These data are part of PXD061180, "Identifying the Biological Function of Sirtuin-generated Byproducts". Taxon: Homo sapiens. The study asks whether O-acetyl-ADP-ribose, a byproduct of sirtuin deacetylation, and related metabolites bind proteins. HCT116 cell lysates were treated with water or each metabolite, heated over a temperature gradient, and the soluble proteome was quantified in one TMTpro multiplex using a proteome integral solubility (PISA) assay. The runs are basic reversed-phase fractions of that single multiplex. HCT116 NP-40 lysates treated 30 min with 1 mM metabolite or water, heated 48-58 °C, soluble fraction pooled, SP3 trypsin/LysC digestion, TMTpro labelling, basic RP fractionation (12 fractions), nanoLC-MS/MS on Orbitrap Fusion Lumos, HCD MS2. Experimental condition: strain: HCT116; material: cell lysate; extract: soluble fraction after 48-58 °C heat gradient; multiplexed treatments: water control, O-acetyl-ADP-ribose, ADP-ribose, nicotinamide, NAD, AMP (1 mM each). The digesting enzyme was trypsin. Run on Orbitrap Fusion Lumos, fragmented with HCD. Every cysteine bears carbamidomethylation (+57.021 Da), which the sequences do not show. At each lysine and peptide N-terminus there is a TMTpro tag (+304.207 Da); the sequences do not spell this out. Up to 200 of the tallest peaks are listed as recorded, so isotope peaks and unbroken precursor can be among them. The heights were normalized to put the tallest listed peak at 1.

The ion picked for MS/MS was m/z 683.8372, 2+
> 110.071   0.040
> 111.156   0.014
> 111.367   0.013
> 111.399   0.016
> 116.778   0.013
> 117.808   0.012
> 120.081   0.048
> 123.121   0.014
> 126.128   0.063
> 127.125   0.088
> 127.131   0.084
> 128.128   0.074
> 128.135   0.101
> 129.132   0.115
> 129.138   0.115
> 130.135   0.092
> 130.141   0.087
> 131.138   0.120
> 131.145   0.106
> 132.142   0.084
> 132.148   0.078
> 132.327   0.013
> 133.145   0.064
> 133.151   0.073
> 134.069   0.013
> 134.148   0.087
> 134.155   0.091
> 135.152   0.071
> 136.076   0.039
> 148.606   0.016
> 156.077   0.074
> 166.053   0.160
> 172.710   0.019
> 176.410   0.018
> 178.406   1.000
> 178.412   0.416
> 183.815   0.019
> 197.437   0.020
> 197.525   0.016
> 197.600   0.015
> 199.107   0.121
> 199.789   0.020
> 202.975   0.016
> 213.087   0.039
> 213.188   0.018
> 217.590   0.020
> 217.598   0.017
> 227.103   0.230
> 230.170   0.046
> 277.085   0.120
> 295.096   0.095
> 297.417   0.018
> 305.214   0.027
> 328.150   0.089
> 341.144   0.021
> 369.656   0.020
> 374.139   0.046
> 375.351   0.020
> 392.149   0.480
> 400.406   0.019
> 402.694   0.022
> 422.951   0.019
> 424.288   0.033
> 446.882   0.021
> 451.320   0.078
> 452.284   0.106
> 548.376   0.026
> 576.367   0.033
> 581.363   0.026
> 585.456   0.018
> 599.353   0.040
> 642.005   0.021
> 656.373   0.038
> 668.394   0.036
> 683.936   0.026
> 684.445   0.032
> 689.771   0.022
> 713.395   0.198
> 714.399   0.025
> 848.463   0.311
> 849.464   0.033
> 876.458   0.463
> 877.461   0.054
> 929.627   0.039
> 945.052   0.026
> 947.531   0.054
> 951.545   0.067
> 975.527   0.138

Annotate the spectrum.
166.053 y_1 +M[Oxidation], 295.096 y_2 +E, 392.149 y_3 +P, 452.284 b_1 +F, 599.353 b_2 +F, 656.373 b_3 +G, 713.395 b_4 +G, 876.458 b_5 +Y, 975.527 b_6 +V, 277.085 y_2-H2O, 328.150 y_3-CH4SO, 374.139 y_3-H2O, 424.288 a_1, 848.463 a_5, 947.531 a_6, 120.081 immonium F, 136.076 immonium Y, 305.214 cleaved tag, 126.128 tag reporter, 127.125 tag reporter, 127.131 tag reporter, 128.128 tag reporter, 128.135 tag reporter, 129.132 tag reporter, 129.138 tag reporter, 130.135 tag reporter, 130.141 tag reporter, 131.138 tag reporter, 131.145 tag reporter, 132.142 tag reporter, 132.148 tag reporter, 133.145 tag reporter, 133.151 tag reporter, 134.148 tag reporter, 134.155 tag reporter, 135.152 tag reporter, 714.399 b_4 13C, 849.464 a_5 13C, 877.461 b_5 13C

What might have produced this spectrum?
- FFGGYVPEM[Oxidation] (prob. 99%)

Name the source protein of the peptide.
Methionine--tRNA ligase, cytoplasmic (MARS1, P56192), residues 664 to 672.